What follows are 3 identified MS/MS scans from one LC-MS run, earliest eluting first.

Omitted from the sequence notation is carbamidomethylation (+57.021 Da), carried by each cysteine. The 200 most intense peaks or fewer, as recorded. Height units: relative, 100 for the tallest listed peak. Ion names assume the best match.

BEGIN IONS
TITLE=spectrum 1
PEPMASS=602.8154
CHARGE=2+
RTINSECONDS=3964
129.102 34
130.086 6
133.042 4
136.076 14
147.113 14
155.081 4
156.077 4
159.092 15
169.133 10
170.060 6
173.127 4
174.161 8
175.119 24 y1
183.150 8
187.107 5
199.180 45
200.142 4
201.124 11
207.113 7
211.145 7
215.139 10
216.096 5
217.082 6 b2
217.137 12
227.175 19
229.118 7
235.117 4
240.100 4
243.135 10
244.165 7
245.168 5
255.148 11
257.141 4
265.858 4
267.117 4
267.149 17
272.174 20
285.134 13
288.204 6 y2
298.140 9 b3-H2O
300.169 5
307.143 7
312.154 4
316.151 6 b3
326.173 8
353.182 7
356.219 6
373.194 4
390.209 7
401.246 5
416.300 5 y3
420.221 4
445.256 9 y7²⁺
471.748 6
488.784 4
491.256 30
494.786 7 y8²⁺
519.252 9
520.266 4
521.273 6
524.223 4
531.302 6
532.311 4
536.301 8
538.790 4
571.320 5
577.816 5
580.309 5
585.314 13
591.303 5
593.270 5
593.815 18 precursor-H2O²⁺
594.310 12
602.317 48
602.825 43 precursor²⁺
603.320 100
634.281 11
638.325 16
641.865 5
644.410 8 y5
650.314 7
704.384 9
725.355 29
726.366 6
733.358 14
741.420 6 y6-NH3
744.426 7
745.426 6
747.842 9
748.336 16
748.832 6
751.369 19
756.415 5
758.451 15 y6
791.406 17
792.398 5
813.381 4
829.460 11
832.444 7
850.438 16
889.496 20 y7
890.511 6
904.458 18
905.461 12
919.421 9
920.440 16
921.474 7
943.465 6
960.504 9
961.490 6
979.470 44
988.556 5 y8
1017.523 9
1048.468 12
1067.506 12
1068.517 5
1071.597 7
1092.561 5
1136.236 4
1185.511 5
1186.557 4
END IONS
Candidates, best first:
* ESVMNLDKLR (highly likely, 85%)
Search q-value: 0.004

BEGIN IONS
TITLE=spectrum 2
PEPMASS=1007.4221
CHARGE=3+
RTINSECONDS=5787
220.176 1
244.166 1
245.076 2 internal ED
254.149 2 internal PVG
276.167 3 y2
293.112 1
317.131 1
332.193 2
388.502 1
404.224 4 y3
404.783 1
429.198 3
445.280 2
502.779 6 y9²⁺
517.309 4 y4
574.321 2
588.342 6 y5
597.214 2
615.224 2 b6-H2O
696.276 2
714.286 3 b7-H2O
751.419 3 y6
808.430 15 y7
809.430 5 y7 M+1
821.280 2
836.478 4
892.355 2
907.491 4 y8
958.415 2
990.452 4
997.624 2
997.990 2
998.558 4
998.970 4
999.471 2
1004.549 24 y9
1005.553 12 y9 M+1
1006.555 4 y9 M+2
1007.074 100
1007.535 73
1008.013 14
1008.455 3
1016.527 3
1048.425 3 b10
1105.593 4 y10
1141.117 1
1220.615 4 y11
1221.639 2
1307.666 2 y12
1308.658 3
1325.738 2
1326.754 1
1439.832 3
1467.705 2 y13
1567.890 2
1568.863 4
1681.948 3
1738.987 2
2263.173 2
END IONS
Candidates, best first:
* EAEDSTVCGVEDMECSDTPVGYAIQTR isolated at M+1 (almost certain, 99%)
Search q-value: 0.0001
Taxon: Cricetulus griseus

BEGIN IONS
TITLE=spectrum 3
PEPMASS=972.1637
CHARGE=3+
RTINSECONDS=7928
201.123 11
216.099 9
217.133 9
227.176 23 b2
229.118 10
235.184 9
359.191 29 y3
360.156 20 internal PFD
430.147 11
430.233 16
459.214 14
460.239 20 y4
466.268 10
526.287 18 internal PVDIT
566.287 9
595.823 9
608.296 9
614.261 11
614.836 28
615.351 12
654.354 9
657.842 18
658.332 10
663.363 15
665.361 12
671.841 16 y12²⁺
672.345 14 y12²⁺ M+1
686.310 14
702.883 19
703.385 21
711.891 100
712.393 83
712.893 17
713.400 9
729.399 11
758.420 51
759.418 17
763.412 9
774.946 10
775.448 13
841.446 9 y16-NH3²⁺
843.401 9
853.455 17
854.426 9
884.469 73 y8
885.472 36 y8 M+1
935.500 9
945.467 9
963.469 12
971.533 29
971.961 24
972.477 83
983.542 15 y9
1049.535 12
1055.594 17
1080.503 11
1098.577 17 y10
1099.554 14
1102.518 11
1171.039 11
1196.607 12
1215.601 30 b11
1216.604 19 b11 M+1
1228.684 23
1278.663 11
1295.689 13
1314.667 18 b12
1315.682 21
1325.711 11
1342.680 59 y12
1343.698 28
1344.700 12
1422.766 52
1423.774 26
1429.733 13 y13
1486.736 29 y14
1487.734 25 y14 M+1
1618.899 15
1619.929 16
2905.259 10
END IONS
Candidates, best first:
* LLVQFQDEGGQVLGSPFDVPVDITPDK isolated at M+1 (highly likely, 90%)
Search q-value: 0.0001
Taxon: Cricetulus griseus

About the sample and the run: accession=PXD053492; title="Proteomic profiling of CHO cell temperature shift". Derived from Cricetulus griseus. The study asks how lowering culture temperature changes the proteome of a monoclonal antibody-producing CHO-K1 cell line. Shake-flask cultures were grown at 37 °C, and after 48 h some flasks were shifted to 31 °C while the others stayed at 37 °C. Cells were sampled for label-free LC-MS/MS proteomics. Digestion of the proteins employed trypsin. The mass spectrometer used was Orbitrap Eclipse, with HCD as the fragmentation method.